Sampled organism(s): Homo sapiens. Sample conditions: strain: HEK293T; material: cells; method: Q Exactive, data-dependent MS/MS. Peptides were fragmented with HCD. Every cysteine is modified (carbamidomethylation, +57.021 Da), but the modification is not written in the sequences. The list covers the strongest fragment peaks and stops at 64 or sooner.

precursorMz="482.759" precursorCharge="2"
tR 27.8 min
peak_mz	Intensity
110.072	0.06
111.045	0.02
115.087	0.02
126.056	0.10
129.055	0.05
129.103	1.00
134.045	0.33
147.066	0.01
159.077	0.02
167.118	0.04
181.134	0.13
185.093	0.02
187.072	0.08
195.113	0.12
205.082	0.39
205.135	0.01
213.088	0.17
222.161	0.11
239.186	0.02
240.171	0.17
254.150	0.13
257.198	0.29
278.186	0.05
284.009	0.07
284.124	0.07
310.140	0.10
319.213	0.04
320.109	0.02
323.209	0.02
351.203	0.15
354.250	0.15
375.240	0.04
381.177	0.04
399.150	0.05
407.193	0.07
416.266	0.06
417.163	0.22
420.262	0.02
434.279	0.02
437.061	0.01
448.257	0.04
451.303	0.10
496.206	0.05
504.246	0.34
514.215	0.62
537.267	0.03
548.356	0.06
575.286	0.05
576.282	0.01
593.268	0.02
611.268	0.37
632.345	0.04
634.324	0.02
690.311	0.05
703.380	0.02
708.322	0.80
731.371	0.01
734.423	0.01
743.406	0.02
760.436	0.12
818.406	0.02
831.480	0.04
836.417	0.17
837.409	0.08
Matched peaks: y7 at 708.322; y5 at 514.215; y2 at 205.082; y6 at 611.268; int. PPPPD at 504.246; y1 at 134.045; b2 at 257.198; y4 at 417.163; y8 at 836.417; b2-17 at 240.171; int. PD at 213.088; b3 at 354.250; int. PP at 195.113; b7 at 760.436; b4 at 451.303; int. PPD at 310.140; y2-18 at 187.072; int. PPPD at 407.193; int. PDA at 284.124; b5 at 548.356; y7-18 at 690.311; y4-18 at 399.150; int. PPPPDA at 575.286; y5-18 at 496.206; b8 at 831.480; int. PPDA at 381.177; int. PP-28 at 167.118; int. KPPP at 420.262; b6(2+) at 323.209; y8-18 at 818.406; b7-17 at 743.406; y3 at 320.109; int. PD-28 at 185.093; b2-18 at 239.186; b4-17 at 434.279
Candidates, best first:
  KKPPPPDAD: 99%
Modifications: none
Chemical formula: C43H69N11O14
Calculated monoisotopic mass: 963.5025 Da
Intensity explained: 68%
Source protein: OTU domain-containing protein 5 (OTUD5, Q96G74)
Protein positions: 7-15
Neutral mass: 963.503 Da